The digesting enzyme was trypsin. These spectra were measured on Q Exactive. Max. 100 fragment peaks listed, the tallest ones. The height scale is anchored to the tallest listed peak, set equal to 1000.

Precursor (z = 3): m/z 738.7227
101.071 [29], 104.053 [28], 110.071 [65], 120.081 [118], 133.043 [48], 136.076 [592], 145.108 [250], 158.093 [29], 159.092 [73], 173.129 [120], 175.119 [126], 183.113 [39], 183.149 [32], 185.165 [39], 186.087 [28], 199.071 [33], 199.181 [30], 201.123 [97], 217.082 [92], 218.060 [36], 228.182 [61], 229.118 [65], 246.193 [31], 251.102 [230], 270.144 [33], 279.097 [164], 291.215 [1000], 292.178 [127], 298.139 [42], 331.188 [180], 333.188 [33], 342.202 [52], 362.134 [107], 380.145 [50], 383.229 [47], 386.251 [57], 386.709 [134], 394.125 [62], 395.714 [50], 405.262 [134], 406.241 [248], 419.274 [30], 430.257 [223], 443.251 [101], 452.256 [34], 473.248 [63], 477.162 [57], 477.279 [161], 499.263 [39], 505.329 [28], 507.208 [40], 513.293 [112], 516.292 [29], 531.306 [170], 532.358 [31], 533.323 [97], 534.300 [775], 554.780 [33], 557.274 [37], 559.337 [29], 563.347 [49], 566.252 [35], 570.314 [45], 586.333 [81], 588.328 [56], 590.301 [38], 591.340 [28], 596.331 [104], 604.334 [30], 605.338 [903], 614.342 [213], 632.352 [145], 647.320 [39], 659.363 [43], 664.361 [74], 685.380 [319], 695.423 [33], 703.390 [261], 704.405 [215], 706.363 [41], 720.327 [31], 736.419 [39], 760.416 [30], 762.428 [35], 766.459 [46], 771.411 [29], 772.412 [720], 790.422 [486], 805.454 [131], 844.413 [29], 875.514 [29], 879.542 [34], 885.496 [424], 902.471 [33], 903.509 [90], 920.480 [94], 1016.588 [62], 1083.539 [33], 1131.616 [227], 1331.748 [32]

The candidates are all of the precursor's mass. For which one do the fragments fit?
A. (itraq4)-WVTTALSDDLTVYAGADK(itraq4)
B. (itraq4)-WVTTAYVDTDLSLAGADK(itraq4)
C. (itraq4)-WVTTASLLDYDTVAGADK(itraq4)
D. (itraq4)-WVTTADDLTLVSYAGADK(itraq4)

Answer: C

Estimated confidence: 99%
Peak assignments: 291.215: y1+ | 406.241: y2+ | 477.279: y3+ | 534.300: y4+ | 605.338: y5+ | 704.405: y6+ | 805.454: y7+ | 920.480: y8+ | 1083.539: y9+ | 331.188: b1+ | 430.257: b2+ | 531.306: b3+ | 632.352: b4+ | 703.390: b5+ | 790.422: b6+ | 903.509: b7+ | 1016.588: b8+ | 1131.616: b9+ | 516.292: y4-H2O+ | 902.471: y8-H2O+ | 647.320: y11-H2O++ | 513.293: b3-H2O+ | 614.342: b4-H2O+ | 685.380: b5-H2O+ | 772.412: b6-H2O+ | 885.496: b7-H2O+ | 762.428: a6+ | 875.514: a7+ | 173.129: internal VT-CO | 183.113: internal VT-H2O | 199.071: internal DT-H2O | 201.123: internal VT | 217.082: internal DT | 229.118: internal LD | 251.102: internal DY-CO | 279.097: internal DY | 342.202: internal LLD | 362.134: internal YDT-H2O | 380.145: internal YDT | 394.125: internal DYD | 507.208: internal LDYD | 136.076: imm(Y) | 159.092: imm(W) | 145.108: tag ion